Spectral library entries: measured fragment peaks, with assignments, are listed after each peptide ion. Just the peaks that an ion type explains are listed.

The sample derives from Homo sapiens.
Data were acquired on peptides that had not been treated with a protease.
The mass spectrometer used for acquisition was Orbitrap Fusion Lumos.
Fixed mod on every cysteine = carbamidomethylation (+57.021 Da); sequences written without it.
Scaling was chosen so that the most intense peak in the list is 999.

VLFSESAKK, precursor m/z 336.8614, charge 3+
102.055: 27 [immonium E]
120.081: 999 [immonium F]
129.102: 470 [y1-H2O]
130.086: 56 [y1-NH3]
147.112: 79 [y1]
185.165: 183 [a2]
213.159: 27 [b2]
275.207: 91 [y2]
287.172: 31 [internal SAK]
304.113: 32 [internal SES]
346.243: 40 [y3]
398.712: 62 [y7 2+]
433.276: 85 [y4]
544.312: 48 [y5-H2O]
631.348: 43 [y6-H2O]
649.351: 502 [y6]
796.421: 72 [y7]
Reliability: 0.99

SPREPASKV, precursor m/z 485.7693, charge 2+
246.181: 27 [y2]
333.212: 11 [y3]
470.235: 28 [b4]
610.334: 29 [a6]
638.325: 131 [b6]
697.359: 30 [a7]
707.346: 63 [b7-H2O]
725.357: 243 [b7]
835.439: 52 [b8-H2O]
853.452: 107 [b8]
883.499: 11 [y8]
970.531: 999 [p]
Reliability: 0.99

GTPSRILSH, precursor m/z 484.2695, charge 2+
110.071: 33 [immonium H]
131.082: 53 [a2]
156.077: 119 [y1]
159.076: 46 [b2]
225.098: 17 [y2-H2O]
243.108: 52 [y2]
499.260: 11 [b5]
567.361: 13 [internal PSRIL]
612.347: 17 [b6]
654.396: 32 [internal PSRILS]
697.438: 20 [a7]
712.410: 36 [y6]
725.429: 63 [b7]
784.467: 29 [a8]
791.451: 67 [y7-H2O]
794.450: 44 [b8-H2O]
809.462: 999 [y7]
812.461: 113 [b8]
910.508: 34 [y8]
967.529: 584 [p]
Reliability: 0.99

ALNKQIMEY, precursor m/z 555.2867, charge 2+
102.055: 106 [immonium E]
104.053: 205 [immonium M]
136.076: 290 [immonium Y]
157.133: 576 [a2]
182.081: 801 [y1]
185.128: 254 [b2]
293.113: 884 [y2-H2O]
299.171: 93 [b3]
311.122: 125 [y2]
334.707: 52 [b6 2+]
371.201: 69 [internal NKQ]
373.189: 60 [internal QIM]
424.153: 57 [y3-H2O]
427.266: 153 [b4]
442.164: 118 [y3]
484.287: 158 [internal LNKQ]
502.234: 63 [internal QIME]
537.310: 83 [b5-H2O]
640.416: 397 [a6]
651.381: 130 [b6-NH3]
668.408: 999 [b6]
683.310: 59 [y5]
782.424: 91 [b7-NH3]
799.449: 583 [b7]
925.443: 664 [y7]
928.492: 516 [b8]
Reliability: 0.99

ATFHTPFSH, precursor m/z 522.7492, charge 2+
110.071: 123 [immonium H]
120.081: 165 [immonium F]
145.097: 32 [a2]
156.077: 289 [y1]
173.092: 44 [b2]
225.097: 36 [y2-H2O]
243.108: 111 [y2]
302.150: 45 [b3-H2O]
386.184: 36 [internal TFH]
390.177: 33 [y3]
427.699: 118 [y7-H2O 2+]
429.222: 63 [a4]
457.222: 75 [b4]
469.219: 34 [y4-H2O]
478.222: 35 [y8-H2O 2+]
487.229: 321 [y4]
540.257: 59 [b5-H2O]
558.265: 218 [b5]
570.267: 40 [y5-H2O]
588.275: 256 [y5]
707.324: 149 [y6-H2O]
725.337: 304 [y6]
871.408: 98 [b8-H2O]
872.404: 257 [y7]
889.417: 74 [b8]
1044.488: 999 [p]
Reliability: 0.99